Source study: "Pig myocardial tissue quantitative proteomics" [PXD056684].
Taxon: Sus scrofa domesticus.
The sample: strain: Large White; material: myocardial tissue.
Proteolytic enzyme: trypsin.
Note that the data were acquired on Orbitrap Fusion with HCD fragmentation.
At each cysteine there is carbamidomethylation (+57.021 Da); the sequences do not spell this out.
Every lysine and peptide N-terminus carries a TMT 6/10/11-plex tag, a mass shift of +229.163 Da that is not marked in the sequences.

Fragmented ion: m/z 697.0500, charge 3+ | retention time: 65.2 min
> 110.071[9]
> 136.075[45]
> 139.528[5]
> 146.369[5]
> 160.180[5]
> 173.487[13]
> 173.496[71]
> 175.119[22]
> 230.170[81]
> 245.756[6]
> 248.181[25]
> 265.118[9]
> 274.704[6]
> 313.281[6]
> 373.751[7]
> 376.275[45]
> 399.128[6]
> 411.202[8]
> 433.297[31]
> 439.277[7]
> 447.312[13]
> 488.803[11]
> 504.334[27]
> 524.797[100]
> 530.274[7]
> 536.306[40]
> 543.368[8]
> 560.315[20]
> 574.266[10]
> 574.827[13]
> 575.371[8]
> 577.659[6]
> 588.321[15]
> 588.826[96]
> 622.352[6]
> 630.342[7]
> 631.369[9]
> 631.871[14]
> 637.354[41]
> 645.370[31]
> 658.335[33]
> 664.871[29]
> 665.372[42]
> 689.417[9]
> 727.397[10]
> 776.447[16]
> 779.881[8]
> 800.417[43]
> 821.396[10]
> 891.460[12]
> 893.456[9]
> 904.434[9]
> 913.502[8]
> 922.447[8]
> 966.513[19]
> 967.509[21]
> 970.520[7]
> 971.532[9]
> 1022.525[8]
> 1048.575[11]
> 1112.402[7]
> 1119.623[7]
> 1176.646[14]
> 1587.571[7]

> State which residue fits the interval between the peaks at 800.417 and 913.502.
They sit 113.085 apart, and that matches leucine or isoleucine (L/I) (residue mass 113.084).

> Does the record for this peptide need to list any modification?
The answer is no.

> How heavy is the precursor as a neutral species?
2088.128 Da, where the mass equals 3 times (m/z − 1.00728).

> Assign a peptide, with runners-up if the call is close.
KASMGDAGLYTCK
Confidence in the match: secure
Other possibilities: none close

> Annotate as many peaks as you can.
mz,ion
524.797,b6(2+)
588.826,b8(2+)
230.170,whole tag
376.275,y1
136.075,imm. Y
800.417,y4
637.354,y3
536.306,y2
645.370,b9(2+)
560.315,b7(2+)
1176.646,b8
265.118,internal YT
913.502,y5
970.520,y6
1119.623,b7

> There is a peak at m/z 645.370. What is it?
That peak, m/z 645.370, is b9(2+): the first 9 residues (KASMGDAGL), charge 2+.

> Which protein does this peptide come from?
Titin (A0A480SN35), residues 3778 to 3790 (not unique: other genes encoding it, 2).

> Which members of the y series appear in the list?
y1, y2, y3, y4, y5 and y6.

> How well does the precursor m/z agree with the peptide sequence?
Theory gives m/z 697.0511; the error is then -1.6 ppm.